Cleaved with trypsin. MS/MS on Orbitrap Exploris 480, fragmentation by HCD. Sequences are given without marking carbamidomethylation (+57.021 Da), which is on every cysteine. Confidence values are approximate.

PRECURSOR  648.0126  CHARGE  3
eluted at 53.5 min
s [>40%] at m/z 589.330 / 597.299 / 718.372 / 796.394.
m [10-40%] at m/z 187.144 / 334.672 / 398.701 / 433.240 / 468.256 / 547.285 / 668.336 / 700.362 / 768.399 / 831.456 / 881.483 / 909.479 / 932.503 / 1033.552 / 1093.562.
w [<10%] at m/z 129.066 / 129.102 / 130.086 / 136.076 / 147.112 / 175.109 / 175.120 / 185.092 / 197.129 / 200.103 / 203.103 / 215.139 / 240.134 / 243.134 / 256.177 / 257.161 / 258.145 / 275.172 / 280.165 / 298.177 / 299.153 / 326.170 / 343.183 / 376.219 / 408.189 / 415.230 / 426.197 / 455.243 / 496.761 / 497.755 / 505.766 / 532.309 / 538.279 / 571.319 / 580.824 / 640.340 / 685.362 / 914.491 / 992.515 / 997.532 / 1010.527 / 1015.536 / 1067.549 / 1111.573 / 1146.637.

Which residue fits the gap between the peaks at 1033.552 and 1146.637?
The gap amounts to 113.085; the matching residue is leucine or isoleucine (L/I) at residue mass 113.084.

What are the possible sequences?
RVPDEAQITTIEGVGTQK (0.99)

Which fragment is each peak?
- y1-H2O, 129.102
- y1-NH3, 130.086
- y1, 147.112
- int. TT-CO, 175.109
- int. TT-H2O, 185.092
- int. IT-CO, 187.144
- int. VP, 197.129
- int. AQ, 200.103
- int. TT, 203.103
- int. IT, 215.139
- int. IE, 243.134
- b2, 256.177
- y2-H2O, 257.161
- y2-NH3, 258.145
- y2, 275.172
- b5++, 299.153
- b6++, 334.672
- y3, 376.219
- b7++, 398.701
- y4-H2O, 415.230
- y4, 433.240
- b8++, 455.243
- b4, 468.256
- b9-H2O++, 496.761
- b9++, 505.766
- y5, 532.309
- b10-H2O++, 547.285
- y6-H2O, 571.319
- y6, 589.330
- b5, 597.299
- a6, 640.340
- b6, 668.336
- y7-H2O, 700.362
- y7, 718.372
- a7, 768.399
- b7, 796.394
- y8, 831.456
- a8, 881.483
- b8, 909.479
- y9-H2O, 914.491
- y9, 932.503
- b9-H2O, 992.515
- b9, 1010.527
- y10-H2O, 1015.536
- y10, 1033.552
- b10-H2O, 1093.562
- b10, 1111.573
- y11, 1146.637

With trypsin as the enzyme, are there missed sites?
1 in total, after R1.